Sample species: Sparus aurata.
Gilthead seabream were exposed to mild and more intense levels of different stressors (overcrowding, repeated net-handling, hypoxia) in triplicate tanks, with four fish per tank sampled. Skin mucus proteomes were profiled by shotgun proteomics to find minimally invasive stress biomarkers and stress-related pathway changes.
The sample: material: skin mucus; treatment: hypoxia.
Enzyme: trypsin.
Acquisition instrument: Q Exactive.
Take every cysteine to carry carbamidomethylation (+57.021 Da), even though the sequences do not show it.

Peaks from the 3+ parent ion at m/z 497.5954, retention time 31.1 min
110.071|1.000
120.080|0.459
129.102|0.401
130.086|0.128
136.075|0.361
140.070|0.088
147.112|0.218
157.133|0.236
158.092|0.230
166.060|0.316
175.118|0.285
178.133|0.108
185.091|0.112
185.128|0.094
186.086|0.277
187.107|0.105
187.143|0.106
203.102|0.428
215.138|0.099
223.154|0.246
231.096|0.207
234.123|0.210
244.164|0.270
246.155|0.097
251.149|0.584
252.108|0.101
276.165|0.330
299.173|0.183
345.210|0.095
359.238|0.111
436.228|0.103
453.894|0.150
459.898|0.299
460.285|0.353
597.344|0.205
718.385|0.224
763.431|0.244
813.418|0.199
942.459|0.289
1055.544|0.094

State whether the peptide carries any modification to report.
Modifications to report: none.

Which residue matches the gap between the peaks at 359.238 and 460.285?
Between the peaks lies a gap of 101.047, matching threonine (T), for which the residue mass is 101.048.

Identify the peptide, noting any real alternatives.
LHNAIESEHTLAR (confidence 0.99)

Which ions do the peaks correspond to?
175.12 -> y1; 246.16 -> y2; 359.24 -> y3; 460.29 -> y4; 597.34 -> y5; 299.17 -> y5^2+; 813.42 -> y7; 942.46 -> y8; 1055.54 -> y9; 459.90 -> y12^3+; 251.15 -> b2; 436.23 -> b4; 158.09 -> y1-17; 223.15 -> a2; 157.13 -> internal AI-28; 185.13 -> internal AI; 186.09 -> internal NA; 187.14 -> internal TL-28; 215.14 -> internal TL; 252.11 -> internal HN; 110.07 -> immonium H